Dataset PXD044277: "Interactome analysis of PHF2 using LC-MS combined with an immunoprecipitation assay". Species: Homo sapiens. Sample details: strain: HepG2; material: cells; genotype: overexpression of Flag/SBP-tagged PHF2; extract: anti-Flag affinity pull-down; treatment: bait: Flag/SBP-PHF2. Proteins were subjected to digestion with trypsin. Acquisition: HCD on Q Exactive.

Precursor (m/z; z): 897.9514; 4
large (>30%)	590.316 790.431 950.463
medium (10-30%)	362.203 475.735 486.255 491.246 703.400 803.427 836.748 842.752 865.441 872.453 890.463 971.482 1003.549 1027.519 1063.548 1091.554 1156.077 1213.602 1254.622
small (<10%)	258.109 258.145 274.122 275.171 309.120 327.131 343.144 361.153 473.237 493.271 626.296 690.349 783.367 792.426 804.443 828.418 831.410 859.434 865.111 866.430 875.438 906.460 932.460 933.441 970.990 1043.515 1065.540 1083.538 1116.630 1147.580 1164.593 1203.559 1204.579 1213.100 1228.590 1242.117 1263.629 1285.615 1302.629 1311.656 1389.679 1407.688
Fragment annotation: 275.171 -> y2; 362.203 -> y3; 491.246 -> y4; 590.316 -> y5; 703.400 -> y6; 790.431 -> y7; 950.463 -> y8; 475.735 -> y8++; 1063.548 -> y9; 1164.593 -> y10; 1407.688 -> y12; 258.145 -> b2; 486.255 -> b4; 690.349 -> b6; 803.427 -> b7; 890.463 -> b8; 1003.549 -> b9; 1116.630 -> b10; 906.460 -> b15++; 970.990 -> b16++; 1027.519 -> b17++; 1091.554 -> b18++; 1156.077 -> b19++; 1213.100 -> b20++; 1263.629 -> b21++; 842.752 -> b21+++; 473.237 -> y4-H2O; 932.460 -> y8-H2O; 933.441 -> y8-NH3; 1147.580 -> y10-NH3; 1389.679 -> y12-H2O; 872.453 -> b8-H2O; 493.271 -> b9-H2O++; 1204.579 -> b20-NH3++; 1254.622 -> b21-H2O++; 1311.656 -> b22-NH3++; 258.109 -> int. QE; 274.122 -> int. LC(+57.02); 343.144 -> int. IC(+57.02)S-H2O; 361.153 -> int. IC(+57.02)S
Sequences that fit: {"KELDGFLSILC(+57.02)NNLH(+57.02)ELQENTIC(+57.02)SLVESQK": 0.65, "KELDGFLSILC(+57.02)NNLHE(+57.02)LQENTIC(+57.02)SLVESQK": 0.05}
The peaks do not settle the modification site.
Precursor neutral mass: 3587.776 Da